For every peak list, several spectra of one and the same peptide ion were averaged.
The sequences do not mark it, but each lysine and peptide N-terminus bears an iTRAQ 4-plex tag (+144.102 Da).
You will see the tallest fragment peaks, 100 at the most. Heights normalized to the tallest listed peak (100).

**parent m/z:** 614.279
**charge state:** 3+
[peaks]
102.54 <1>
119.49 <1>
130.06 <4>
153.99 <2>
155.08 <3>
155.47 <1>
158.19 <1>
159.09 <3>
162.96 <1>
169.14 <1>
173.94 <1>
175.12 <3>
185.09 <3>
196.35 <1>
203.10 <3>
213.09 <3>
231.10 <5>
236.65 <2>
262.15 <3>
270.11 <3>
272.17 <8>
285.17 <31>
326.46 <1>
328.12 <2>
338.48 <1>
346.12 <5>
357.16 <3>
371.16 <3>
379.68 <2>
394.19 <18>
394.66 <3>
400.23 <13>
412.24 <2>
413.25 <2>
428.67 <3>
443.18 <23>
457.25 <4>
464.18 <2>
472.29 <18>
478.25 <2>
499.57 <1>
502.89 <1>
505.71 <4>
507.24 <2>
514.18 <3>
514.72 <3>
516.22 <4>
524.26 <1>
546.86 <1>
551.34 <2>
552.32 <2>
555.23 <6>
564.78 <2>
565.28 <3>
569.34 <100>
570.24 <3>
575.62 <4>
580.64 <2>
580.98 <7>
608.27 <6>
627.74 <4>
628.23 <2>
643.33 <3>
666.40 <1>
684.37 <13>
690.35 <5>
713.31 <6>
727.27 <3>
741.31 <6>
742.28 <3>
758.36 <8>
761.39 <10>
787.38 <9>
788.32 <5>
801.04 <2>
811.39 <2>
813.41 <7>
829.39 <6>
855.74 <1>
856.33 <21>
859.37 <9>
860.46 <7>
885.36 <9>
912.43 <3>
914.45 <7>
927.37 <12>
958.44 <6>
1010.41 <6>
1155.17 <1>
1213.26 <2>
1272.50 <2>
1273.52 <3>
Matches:
1. SS(ph)VGWDATEDPPLSR, possible, 60%
2. S(ph)SVGWDATEDPPLSR, unlikely, 35%
Marked peaks under the best match: 159.09 immonium W, 175.12 y1+, 185.09 internal-DP-CO, 203.10 internal-TE-CO, 213.09 internal-DP, 231.10 internal-TE, 236.65 y4++, 262.15 y2+, 285.17 y5++, 346.12 internal-TED, 400.23 b3-H3PO4+, 443.18 internal-TEDP, 457.25 b4-H3PO4+, 472.29 y4+, 555.23 b4+, 569.34 y5+, 608.27 prec-H2O+++, 643.33 b5-H3PO4+, 684.37 y6+, 713.31 a5+, 741.31 b5+, 758.36 b6-H3PO4+, 813.41 y7+, 829.39 b7-H3PO4+, 856.33 b6+, 914.45 y8+, 927.37 b7+, 1010.41 b8-H2O+

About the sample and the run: Source species: Mus musculus. The fragments were produced by HCD.